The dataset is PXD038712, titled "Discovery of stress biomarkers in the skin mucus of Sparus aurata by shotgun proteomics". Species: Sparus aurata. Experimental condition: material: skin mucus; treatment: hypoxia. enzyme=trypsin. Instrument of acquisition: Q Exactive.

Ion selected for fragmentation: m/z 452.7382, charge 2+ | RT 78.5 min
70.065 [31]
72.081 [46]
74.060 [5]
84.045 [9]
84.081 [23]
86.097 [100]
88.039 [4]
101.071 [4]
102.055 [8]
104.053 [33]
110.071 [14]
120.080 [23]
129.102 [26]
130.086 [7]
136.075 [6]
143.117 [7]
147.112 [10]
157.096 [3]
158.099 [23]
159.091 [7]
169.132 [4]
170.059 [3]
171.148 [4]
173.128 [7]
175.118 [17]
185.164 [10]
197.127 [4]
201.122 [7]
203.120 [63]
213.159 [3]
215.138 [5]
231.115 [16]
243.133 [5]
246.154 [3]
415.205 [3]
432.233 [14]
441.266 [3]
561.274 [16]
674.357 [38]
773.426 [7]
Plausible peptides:
#1 MVIEWAR, 99%
Molecular formula: C41H65N11O10S
Theoretical neutral mass: 903.4637 Da
Precursor error: -2.0 ppm
Matched intensity: 65%
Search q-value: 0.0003
Protein match: Beta-hexosaminidase (HEXB, A0A671W3X0)
Position in protein: 269-275
Protein's organism: Sparus aurata
Measured neutral mass: 903.462 Da
Residues whose order the peaks leave open: none
Peak assignments:
ion	m/z
immonium V	72.08
immonium E-18	84.05
immonium L/I	86.10
immonium E	102.06
immonium M	104.05
immonium W	159.09
y1	175.12
internal VI-28	185.16
a2	203.12
internal VI	213.16
internal IE-28	215.14
b2	231.12
internal IE	243.13
y2	246.15
y3-17	415.21
y3	432.23
y4	561.27
y5	674.36
y6	773.43